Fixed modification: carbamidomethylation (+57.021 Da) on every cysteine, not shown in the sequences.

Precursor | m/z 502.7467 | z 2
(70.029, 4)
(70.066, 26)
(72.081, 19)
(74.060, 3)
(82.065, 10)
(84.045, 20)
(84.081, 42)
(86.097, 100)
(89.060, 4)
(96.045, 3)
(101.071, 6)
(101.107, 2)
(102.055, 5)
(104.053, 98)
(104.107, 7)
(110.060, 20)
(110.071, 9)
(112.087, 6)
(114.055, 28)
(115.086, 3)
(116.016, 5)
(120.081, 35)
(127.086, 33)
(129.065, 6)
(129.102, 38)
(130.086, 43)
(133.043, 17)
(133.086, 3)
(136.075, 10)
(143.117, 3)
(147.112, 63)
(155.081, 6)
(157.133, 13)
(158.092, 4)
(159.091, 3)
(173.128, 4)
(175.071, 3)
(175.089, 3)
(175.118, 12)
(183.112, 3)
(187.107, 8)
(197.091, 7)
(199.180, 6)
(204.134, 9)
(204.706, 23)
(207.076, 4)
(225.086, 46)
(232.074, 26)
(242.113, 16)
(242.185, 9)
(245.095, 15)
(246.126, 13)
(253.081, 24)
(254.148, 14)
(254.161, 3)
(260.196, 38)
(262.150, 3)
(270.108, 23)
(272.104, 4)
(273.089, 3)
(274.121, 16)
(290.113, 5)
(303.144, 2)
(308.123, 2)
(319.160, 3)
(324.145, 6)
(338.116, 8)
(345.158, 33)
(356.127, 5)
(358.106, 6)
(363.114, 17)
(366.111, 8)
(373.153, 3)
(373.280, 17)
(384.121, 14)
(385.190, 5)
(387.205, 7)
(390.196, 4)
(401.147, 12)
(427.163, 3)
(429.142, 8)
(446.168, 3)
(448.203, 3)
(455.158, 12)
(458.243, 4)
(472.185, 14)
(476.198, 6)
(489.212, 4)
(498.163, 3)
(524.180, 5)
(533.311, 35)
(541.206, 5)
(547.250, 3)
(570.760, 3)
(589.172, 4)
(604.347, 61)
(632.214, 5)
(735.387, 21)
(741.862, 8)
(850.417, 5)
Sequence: (+26.02)-QDMACLLK
Posterior probability: 0.90
Modified residues: an acetaldehyde adduct on the N-terminus
Share of listed intensity explained: 64%
Bonds covered: 7 of 7
Measured neutral mass: 1003.479 Da
Peaks accounted for:
84.045,imm. Q-NH3
84.081,imm. K-NH3
86.097,imm. L/I
101.071,imm. Q
101.107,imm. K
104.053,imm. M
127.086,a(1)
129.102,y(1)-H2O
130.086,y(1)-NH3
133.043,imm. C(cam)
147.112,y(1)
155.081,b(1)
232.074,internal-AC
242.113,a(2)
242.185,y(2)-H2O
246.126,internal-CL-CO
253.081,b(2)-NH3
260.196,y(2)
270.108,b(2)
274.121,internal-CL
345.158,internal-ACL
363.114,internal-MAC
373.153,a(3)
373.280,y(3)
384.121,b(3)-NH3
387.205,internal-CLL
401.147,b(3)
455.158,b(4)-NH3
458.243,internal-ACLL
472.185,b(4)
476.198,internal-MACL
533.311,y(4)
604.347,y(5)
632.214,b(5)
735.387,y(6)
850.417,y(7)

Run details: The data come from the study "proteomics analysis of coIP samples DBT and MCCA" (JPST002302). Sampled organism(s): Mus musculus. Co-immunoprecipitation proteomics from mouse hearts to examine interaction partners of BCKDH complex component DBT and of MCCA in wild type versus mitolnc-deficient mice. Specific antibody pull-downs are compared with IgG control pull-downs, with three biological replicates per group, each analysed as several runs. Conditions of this sample: treatment: anti-MCCA antibody pull-down. The proteins had been digested by trypsin. Acquisition details: instrument Q Exactive, fragmentation HCD.